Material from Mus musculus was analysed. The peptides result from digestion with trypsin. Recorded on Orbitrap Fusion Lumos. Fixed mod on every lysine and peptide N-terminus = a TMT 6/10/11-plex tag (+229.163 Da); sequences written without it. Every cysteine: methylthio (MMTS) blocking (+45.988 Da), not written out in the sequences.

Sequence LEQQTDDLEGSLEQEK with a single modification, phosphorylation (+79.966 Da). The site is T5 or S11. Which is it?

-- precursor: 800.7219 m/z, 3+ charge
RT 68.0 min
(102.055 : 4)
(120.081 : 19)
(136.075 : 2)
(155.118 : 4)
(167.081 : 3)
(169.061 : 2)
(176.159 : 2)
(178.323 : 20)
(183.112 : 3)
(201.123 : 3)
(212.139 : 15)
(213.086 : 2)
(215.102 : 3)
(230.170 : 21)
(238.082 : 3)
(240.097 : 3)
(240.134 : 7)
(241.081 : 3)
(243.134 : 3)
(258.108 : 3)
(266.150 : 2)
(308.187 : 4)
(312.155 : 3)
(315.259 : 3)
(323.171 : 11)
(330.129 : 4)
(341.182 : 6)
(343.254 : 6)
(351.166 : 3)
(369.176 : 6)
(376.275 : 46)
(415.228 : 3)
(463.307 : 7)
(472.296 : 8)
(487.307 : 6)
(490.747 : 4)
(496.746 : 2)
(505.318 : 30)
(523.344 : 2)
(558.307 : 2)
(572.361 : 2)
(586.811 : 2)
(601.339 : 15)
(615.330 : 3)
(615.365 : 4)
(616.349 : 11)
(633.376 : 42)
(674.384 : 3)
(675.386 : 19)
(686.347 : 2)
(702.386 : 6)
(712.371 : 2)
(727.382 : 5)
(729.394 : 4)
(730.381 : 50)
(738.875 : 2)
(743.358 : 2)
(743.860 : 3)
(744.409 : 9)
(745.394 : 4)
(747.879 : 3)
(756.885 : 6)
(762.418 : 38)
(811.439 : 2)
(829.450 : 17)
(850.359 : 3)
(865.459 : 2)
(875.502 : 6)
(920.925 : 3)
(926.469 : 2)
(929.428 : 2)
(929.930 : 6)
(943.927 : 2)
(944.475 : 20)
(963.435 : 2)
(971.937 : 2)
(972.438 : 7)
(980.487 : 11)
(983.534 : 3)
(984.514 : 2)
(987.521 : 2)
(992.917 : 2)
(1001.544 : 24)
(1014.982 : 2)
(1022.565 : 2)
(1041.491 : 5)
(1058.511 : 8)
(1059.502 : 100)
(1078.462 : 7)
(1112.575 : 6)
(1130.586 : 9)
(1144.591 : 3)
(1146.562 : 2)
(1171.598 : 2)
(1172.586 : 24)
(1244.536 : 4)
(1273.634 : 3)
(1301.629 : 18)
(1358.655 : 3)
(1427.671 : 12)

site: S11 | peptide: LEQQTDDLEGS[Phospho]LEQEK. The ions b8 at 1172.586, b9 at 1301.629 and b10 at 1358.655 fit S11 and not T5.

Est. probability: 0.99
Fragment ions: y1 at 376.275; y3 at 633.376; y4 at 762.418; y2 at 505.318; y7-H3PO4 at 1001.544; b8 at 1172.586; tag ion at 230.170; b9 at 1301.629; b11-H3PO4 at 1427.671; y3-NH3 at 616.349; y4-H2O at 744.409; y8-H3PO4 at 1130.586; b2 at 472.296; b1 at 343.254; y2-H2O at 487.307; y5 at 875.502; immonium E at 102.055; y3-H2O++ at 308.187; y3-H2O at 615.365; y4-NH3 at 745.394; int EQ-H2O at 240.097; b10 at 1358.655; int LE at 243.134; a1 at 315.259; int EQ at 258.108; a3 at 572.361; b6-H2O at 926.469